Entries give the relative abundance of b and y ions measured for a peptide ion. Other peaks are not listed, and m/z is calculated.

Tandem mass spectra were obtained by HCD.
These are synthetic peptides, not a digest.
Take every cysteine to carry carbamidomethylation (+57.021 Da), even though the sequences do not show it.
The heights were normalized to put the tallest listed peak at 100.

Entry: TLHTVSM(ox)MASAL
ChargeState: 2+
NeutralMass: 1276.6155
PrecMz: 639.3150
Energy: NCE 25
msms:
  132.102: 11  # y1
  203.139: 22  # y2
  215.139: 1  # b2
  290.171: 9  # y3
  352.198: 2  # b3
  361.208: 2  # y4
  393.694: 6  # b7++
  453.246: 2  # b4
  459.215: 19  # b8++
  492.249: 1  # y5
  494.733: 23  # b9++
  538.249: 20  # b10++
  552.314: 3  # b5
  573.768: 6  # b11++
  639.346: 100  # b6
  786.381: 12  # b7
  917.422: 15  # b8
  926.432: 4  # y9
  988.459: 23  # b9
  1075.491: 15  # b10
  1146.528: 5  # b11

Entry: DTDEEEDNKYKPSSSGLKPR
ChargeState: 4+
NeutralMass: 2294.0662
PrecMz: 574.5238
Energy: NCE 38
msms:
  175.119: 27  # y1
  217.082: 84  # b2
  272.172: 24  # y2
  285.690: 9  # y5++
  329.206: 8  # y6++
  332.109: 9  # b3
  372.722: 7  # y7++
  400.267: 17  # y3
  416.238: 8  # y8++
  464.764: 90  # y9++
  487.944: 13  # y13+++
  513.351: 13  # y4
  526.286: 11  # y14+++
  528.812: 17  # y10++
  569.300: 13  # y15+++
  570.372: 27  # y5
  610.343: 12  # y11++
  612.315: 14  # y16+++
  655.329: 13  # y17+++
  657.404: 21  # y6
  693.671: 17  # y18+++
  731.412: 10  # y13++
  744.436: 30  # y7
  788.926: 16  # y14++
  831.468: 31  # y8
  853.447: 13  # y15++
  917.968: 13  # y16++
  928.521: 100  # y9
  1056.616: 9  # y10

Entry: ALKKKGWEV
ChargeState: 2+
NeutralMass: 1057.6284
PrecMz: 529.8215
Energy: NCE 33
msms:
  118.086: 14  # y1
  185.128: 28  # b2
  247.129: 8  # y2
  406.761: 15  # b7++
  437.761: 68  # y7++
  471.282: 68  # b8++
  494.303: 38  # y8++
  569.413: 11  # b5
  618.325: 34  # y5
  746.420: 82  # y6
  812.514: 24  # b7
  874.515: 100  # y7
  941.557: 7  # b8

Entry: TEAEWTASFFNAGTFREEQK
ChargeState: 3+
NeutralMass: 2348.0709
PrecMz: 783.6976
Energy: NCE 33
msms:
  147.113: 22  # y1
  231.098: 100  # b2
  275.171: 7  # y2
  302.135: 35  # b3
  431.177: 22  # b4
  533.270: 4  # y9++
  590.291: 8  # y10++
  617.257: 5  # b5
  663.826: 15  # y11++
  689.358: 21  # y5
  737.360: 17  # y12++
  780.876: 20  # y13++
  816.394: 36  # y14++
  866.918: 49  # y15++
  937.474: 8  # y7
  959.958: 29  # y16++
  994.495: 36  # y8
  1024.479: 7  # y17++
  1059.998: 8  # y18++
  1065.532: 21  # y9
  1179.575: 30  # y10
  1326.644: 18  # y11
  1473.712: 6  # y12
  1560.744: 5  # y13

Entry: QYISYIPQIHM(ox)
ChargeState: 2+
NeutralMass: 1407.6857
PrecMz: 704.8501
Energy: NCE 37
msms:
  166.053: 11  # y1
  292.129: 37  # b2
  303.112: 78  # y2
  321.157: 2  # y5++
  405.213: 16  # b3
  416.196: 23  # y3
  492.245: 2  # b4
  544.255: 5  # y4
  559.289: 2  # y9++
  641.308: 100  # y5
  655.309: 2  # b5
  754.392: 12  # y6
  917.455: 4  # y7
  1004.487: 9  # y8
  1117.571: 2  # y9

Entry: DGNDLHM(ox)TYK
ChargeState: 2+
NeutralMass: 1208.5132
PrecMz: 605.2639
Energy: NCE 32
msms:
  147.113: 66  # y1
  173.056: 31  # b2
  287.099: 45  # b3
  310.176: 40  # y2
  348.163: 12  # y5++
  402.126: 78  # b4
  404.705: 16  # y6++
  411.224: 36  # y3
  462.218: 16  # y7++
  515.210: 11  # b5
  519.240: 31  # y8++
  547.750: 62  # y9++
  558.259: 58  # y4
  652.269: 33  # b6
  695.318: 100  # y5
  799.304: 13  # b7
  808.402: 35  # y6
  900.352: 16  # b8
  923.429: 27  # y7
  1037.472: 4  # y8
  1063.415: 8  # b9

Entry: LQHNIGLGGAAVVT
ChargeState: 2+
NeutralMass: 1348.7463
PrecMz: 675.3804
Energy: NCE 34
msms:
  110.071: 9  # immonium H
  120.066: 13  # y1
  219.134: 50  # y2
  242.150: 11  # b2
  379.209: 11  # b3
  388.724: 3  # b7++
  417.235: 6  # b8++
  445.746: 39  # b9++
  481.264: 59  # b10++
  493.252: 29  # b4
  516.783: 22  # b11++
  606.336: 37  # b5
  663.357: 21  # b6
  776.441: 27  # b7
  833.463: 12  # b8
  890.484: 35  # b9
  961.521: 53  # b10
  1032.558: 100  # b11
  1131.627: 30  # b12

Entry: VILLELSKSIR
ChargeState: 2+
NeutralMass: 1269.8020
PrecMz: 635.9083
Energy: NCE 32
msms:
  175.119: 39  # y1
  213.160: 80  # b2
  326.244: 43  # b3
  375.235: 11  # y3
  416.748: 15  # y7++
  439.328: 8  # b4
  473.290: 20  # y8++
  503.330: 7  # y4
  529.832: 68  # y9++
  586.374: 20  # y10++
  590.362: 38  # y5
  703.446: 49  # y6
  832.489: 99  # y7
  945.573: 99  # y8
  1058.657: 100  # y9

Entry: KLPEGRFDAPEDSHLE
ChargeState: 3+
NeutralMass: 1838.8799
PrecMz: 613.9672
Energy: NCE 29
msms:
  148.060: 5  # y1
  242.186: 13  # b2
  261.145: 6  # y2
  398.203: 4  # y3
  413.682: 3  # y7++
  449.201: 1  # y8++
  472.253: 2  # b8++
  485.235: 8  # y4
  507.772: 1  # b9++
  600.262: 2  # y5
  658.299: 1  # y11++
  678.333: 3  # b12++
  686.810: 8  # y12++
  721.849: 5  # b13++
  729.305: 1  # y6
  751.331: 5  # y13++
  790.379: 6  # b14++
  799.858: 100  # y14++
  826.358: 5  # y7
  856.400: 12  # y15++
  897.395: 5  # y8
  1014.537: 1  # b9

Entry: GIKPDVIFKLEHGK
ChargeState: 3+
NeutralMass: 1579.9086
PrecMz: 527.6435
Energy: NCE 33
msms:
  147.113: 37  # y1
  171.113: 20  # b2
  204.134: 18  # y2
  341.193: 17  # y3
  356.211: 7  # y6++
  429.745: 9  # y7++
  470.236: 15  # y4
  511.287: 11  # b5
  535.821: 15  # y9++
  583.320: 31  # y5
  610.356: 29  # b6
  641.861: 100  # y11++
  705.909: 35  # y12++
  711.415: 18  # y6
  723.440: 11  # b7
  858.483: 23  # y7
  971.567: 7  # y8

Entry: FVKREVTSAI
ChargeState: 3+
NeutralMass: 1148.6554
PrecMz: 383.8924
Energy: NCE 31
msms:
  132.102: 100  # y1
  203.139: 9  # y2
  247.144: 19  # b2
  330.695: 6  # b5++
  380.229: 3  # b6++
  430.753: 5  # b7++
  452.267: 7  # y8++
  474.269: 16  # b8++
  509.788: 14  # b9++
  660.383: 8  # b5
  759.451: 9  # b6
  860.499: 4  # b7
  947.531: 5  # b8